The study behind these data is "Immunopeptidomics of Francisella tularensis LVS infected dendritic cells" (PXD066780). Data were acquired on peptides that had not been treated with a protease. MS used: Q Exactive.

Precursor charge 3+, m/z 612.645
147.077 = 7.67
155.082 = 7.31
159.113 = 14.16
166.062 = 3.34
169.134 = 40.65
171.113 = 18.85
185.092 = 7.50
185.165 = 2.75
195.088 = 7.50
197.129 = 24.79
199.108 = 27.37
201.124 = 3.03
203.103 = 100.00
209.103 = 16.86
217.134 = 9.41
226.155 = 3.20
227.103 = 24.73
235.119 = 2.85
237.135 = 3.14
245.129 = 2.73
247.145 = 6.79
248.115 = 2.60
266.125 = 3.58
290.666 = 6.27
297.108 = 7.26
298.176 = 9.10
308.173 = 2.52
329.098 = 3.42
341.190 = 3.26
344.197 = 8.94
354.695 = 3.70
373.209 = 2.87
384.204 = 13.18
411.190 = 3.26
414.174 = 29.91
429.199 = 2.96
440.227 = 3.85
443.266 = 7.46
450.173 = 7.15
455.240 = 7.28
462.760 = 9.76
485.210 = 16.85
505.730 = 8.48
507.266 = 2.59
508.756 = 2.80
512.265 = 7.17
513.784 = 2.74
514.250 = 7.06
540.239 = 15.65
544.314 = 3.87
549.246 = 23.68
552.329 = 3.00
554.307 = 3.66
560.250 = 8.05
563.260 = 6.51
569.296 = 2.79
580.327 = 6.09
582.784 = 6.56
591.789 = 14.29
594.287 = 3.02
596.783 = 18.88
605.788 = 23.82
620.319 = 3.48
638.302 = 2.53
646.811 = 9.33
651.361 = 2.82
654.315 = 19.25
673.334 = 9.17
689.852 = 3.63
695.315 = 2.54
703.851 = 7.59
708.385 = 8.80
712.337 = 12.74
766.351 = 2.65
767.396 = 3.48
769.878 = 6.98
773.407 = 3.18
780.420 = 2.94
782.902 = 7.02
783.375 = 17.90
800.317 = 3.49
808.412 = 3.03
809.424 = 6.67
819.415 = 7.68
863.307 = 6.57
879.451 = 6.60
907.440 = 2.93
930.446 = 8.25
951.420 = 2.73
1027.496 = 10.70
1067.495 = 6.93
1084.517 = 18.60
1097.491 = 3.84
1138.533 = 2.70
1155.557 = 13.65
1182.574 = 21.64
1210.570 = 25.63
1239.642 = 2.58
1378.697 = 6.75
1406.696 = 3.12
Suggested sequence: TPVFVHAGPFANIAHGNS, probability 99%
PTMs: none
Bond coverage: 11 of 17
Precursor neutral mass: 1834.913 Da
Peak identities:
414.17: y4
485.21: y5 +A
712.34: y7 +NI
783.38: y8 +A
930.45: y9 +F
1027.50: y10 +P
514.25: y10++
1084.52: y11 +G
1155.56: y12 +A
646.81: y13++ +H
769.88: y15++ +FV
819.42: y16++ +V
199.11: b2 +TP
298.18: b3 +V
544.31: b5 +FV
341.19: b6++ +H
809.42: b8 +AG
695.32: y7-NH3
766.35: y8-NH3
1067.50: y11-NH3
1138.53: y12-NH3
638.30: y13-NH3++
171.11: a2
266.13: int HAG
308.17: int VHA
344.20: int PVF
384.20: int FVH
443.27: int PVFV
455.24: int FVHA
580.33: int PVFVH
651.36: int PVFVHA